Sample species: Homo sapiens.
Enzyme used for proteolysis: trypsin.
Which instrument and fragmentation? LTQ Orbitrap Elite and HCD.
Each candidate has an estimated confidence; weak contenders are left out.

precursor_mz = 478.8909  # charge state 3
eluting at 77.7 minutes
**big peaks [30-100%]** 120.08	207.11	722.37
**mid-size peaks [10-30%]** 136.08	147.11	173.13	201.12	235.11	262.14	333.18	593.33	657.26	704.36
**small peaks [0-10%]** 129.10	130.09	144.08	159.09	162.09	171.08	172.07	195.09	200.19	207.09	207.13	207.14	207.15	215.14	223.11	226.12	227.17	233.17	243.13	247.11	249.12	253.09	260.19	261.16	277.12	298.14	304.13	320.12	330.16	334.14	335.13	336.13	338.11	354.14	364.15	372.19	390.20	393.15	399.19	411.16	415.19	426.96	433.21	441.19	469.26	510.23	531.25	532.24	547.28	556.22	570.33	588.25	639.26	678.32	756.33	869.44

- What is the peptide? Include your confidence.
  {"SLEVSYVTDHGPM": 0.99}

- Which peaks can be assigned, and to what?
  136.08,imm Y
173.13,a2+
201.12,b2+
247.11,y2+
304.13,y3+
330.16,b3+
441.19,y4+
556.22,y5+
639.26,y6-H2O+
657.26,y6+
756.33,y7+

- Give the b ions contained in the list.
  b2 and b3.

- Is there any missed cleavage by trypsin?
  No missed cleavages.